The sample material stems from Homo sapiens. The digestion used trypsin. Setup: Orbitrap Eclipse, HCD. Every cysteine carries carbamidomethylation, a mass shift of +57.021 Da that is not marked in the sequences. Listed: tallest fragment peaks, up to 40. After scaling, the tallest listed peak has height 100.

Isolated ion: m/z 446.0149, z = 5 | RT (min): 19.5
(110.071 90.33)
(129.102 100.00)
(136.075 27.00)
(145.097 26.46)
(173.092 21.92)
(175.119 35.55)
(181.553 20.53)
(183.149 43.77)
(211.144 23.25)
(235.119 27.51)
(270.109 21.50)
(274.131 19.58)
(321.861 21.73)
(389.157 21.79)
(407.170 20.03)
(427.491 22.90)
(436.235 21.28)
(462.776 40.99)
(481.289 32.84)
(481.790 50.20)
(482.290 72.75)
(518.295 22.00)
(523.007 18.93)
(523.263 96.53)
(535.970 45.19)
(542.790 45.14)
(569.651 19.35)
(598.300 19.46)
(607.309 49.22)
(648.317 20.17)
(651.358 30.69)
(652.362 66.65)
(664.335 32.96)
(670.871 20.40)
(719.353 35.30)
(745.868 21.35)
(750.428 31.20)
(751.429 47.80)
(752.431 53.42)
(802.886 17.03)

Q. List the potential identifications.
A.
  HPGDSKNYNECIRHETIR: confident

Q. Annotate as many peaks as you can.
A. H immonium (110.071), Y immonium (136.075), y1 (175.119), b2 (235.119), internal-PGD (270.109), b3-18 (274.131), b4-18 (389.157), b4 (407.170), y7(2+) (462.776), y4 (518.295), y8(2+) (542.790), y9-18(2+) (598.300), y9(2+) (607.309), y10(2+) (664.335), y11(2+) (745.868), y12(2+) (802.886)

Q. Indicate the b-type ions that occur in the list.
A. b2 and b4.